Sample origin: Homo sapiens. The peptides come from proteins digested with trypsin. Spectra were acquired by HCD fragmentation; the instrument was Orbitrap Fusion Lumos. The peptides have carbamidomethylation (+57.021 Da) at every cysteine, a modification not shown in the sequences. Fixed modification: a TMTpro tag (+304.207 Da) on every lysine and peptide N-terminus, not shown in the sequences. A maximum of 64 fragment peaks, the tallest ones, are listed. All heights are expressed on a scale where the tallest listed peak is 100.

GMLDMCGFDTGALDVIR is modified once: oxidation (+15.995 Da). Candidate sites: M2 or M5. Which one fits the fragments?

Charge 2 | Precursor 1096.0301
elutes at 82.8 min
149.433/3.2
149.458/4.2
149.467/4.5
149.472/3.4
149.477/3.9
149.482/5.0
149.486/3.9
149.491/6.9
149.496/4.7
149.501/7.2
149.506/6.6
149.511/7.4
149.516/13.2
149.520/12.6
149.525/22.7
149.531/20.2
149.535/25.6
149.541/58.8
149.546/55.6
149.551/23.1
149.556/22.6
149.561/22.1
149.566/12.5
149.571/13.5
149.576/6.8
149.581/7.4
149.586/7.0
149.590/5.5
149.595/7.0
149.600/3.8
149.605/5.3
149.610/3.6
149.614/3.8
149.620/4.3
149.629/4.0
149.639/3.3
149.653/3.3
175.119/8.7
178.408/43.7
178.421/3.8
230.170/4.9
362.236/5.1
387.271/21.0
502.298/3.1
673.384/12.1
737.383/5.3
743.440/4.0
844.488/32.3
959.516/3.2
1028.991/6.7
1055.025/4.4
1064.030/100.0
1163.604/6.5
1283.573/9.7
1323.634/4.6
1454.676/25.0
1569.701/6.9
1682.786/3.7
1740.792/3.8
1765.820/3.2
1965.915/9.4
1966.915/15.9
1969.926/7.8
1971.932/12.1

M2 bears the modification, and the peptide is GM[Oxidation]LDMCGFDTGALDVIR. A fit to b4 at 737.383, y13 at 1454.676 and y14 at 1569.701 is obtained with M2 and not with M5.

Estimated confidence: 99%
What each peak is: 175.119 is y1 | 387.271 is y3 | 502.298 is y4 | 743.440 is y7 | 844.488 is y8 | 959.516 is y9 | 1163.604 is y11 | 1323.634 is y12 | 1454.676 is y13 | 1569.701 is y14 | 1682.786 is y15 | 362.236 is b1 | 737.383 is b4 | 1765.820 is y16-CH4SO | 673.384 is b4-CH4SO | 1283.573 is b9-CH4SO | 1740.792 is b14-CH4SO | 1064.030 is precursor-CH4SO(2+)